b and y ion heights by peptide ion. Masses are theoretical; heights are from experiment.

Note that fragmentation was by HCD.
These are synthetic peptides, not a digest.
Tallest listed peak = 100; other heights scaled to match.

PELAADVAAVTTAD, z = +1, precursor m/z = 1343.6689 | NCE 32
227.103;48 (b2), 340.187;70 (b3), 411.224;49 (b4), 482.261;42 (b5), 597.288;100 (b6), 696.356;35 (b7), 767.393;44 (b8), 838.430;32 (b9), 937.499;8 (b10)

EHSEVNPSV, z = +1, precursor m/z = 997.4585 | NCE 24
267.109;4 (b2), 302.171;5 (y3), 416.214;7 (y4), 483.183;16 (b4), 582.252;42 (b5), 696.295;100 (b6), 731.357;9 (y7), 793.348;9 (b7), 880.380;7 (b8)

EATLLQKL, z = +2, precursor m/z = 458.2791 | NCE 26
132.102;11 (y1), 201.087;16 (b2), 260.197;50 (y2), 302.135;9 (b3), 307.715;7 (y5++), 358.239;12 (y6++), 388.255;39 (y3), 415.219;3 (b4), 501.340;100 (y4), 528.303;2 (b5)
614.424;30 (y5), 656.361;1 (b6), 715.471;35 (y6), 784.456;2 (b7), 786.508;4 (y7)

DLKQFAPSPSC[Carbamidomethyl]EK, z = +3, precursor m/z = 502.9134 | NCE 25
147.113;1 (y1), 229.118;5 (b2), 310.639;20 (y5++), 316.674;6 (b5++), 352.192;14 (b6++), 357.213;3 (b3), 400.719;5 (b7++), 402.681;77 (y7++), 436.186;3 (y3), 438.200;2 (y8++)
444.235;3 (b8++), 485.272;11 (b4), 523.218;5 (y4), 620.271;77 (y5), 632.340;51 (b5), 639.811;7 (y11++), 703.377;36 (b6), 707.303;21 (y6), 804.356;100 (y7), 887.462;2 (b8)

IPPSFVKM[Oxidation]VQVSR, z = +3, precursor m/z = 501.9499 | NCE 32
175.119;16 (y1), 211.144;21 (b2), 262.151;7 (y2), 361.219;12 (y3), 368.195;3 (y6++), 432.242;17 (y7++), 481.776;5 (y8++), 489.278;15 (y4), 542.297;2 (b5), 555.310;13 (y9++)
572.315;2 (b10++), 588.346;16 (y5), 598.826;24 (y10++), 647.353;100 (y11++), 695.879;18 (y12++), 735.382;14 (y6), 863.477;13 (y7), 962.545;6 (y8), 1109.614;2 (y9), 1196.646;2 (y10)

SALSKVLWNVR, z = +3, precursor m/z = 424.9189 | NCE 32
159.076;32 (b2), 175.119;13 (y1), 272.160;3 (b3), 274.187;7 (y2), 359.193;2 (b4), 388.230;25 (y3), 457.782;16 (y7++), 487.287;2 (b5), 501.298;22 (y8++), 557.840;11 (y9++)
574.310;65 (y4), 586.356;6 (b6), 593.359;3 (y10++), 687.394;100 (y5), 699.440;2 (b7), 786.462;92 (y6), 914.557;12 (y7), 1001.589;10 (y8)

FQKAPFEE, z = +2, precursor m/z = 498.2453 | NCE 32
148.060;90 (y1), 276.134;55 (b2), 286.663;16 (b5++), 360.197;7 (b6++), 404.229;10 (b3), 424.171;10 (y3), 424.719;8 (b7++), 475.266;45 (b4), 521.224;100 (y4), 572.319;14 (b5)
592.261;30 (y5), 719.388;30 (b6), 720.356;92 (y6), 848.415;28 (y7)

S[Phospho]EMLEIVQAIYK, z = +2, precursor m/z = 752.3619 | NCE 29
147.113;20 (y1), 297.048;32 (b2), 310.176;41 (y2), 428.089;80 (b3), 494.297;18 (y4), 622.356;22 (y5), 721.424;57 (y6), 834.508;76 (y7), 963.551;100 (y8), 1076.635;93 (y9)

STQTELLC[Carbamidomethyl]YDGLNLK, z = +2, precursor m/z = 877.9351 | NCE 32
147.113;8 (y1), 189.087;9 (b2), 260.197;9 (y2), 317.146;10 (b3), 374.240;28 (y3), 418.193;14 (b4), 487.324;6 (y4), 544.345;49 (y5), 547.236;10 (b5), 659.372;23 (y6)
660.320;10 (b6), 773.404;3 (b7), 822.436;36 (y7), 982.466;100 (y8), 1095.550;77 (y9), 1208.634;48 (y10), 1337.677;22 (y11), 1438.725;25 (y12)